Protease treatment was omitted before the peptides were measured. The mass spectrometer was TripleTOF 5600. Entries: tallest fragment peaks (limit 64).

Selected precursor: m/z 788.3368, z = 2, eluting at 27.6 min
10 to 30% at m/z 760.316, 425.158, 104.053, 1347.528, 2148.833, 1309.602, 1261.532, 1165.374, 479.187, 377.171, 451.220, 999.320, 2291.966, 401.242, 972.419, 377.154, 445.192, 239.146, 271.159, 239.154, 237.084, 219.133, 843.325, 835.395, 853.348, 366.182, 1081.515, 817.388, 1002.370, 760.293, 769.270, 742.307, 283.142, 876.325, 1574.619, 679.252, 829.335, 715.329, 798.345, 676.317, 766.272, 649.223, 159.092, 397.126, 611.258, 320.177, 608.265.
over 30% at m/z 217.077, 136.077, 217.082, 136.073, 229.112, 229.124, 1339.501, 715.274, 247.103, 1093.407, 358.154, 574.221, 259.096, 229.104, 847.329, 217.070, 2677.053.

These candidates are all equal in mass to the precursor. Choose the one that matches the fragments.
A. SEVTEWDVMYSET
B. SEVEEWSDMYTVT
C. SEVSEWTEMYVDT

It is B, SEVEEWSDMYTVT. Series b and y, matched ions: 1 for A, 6 for B and 1 for C.

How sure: 0.99
Peak annotations:
136.077	immonium Y
217.082	b2
1339.501	b11-H2O
1093.407	b9
760.316	b6
104.053	immonium M
445.192	b4
219.133	y2
742.307	b6-H2O
829.335	b7-H2O
798.345	y7-H2O
159.092	immonium W
320.177	y3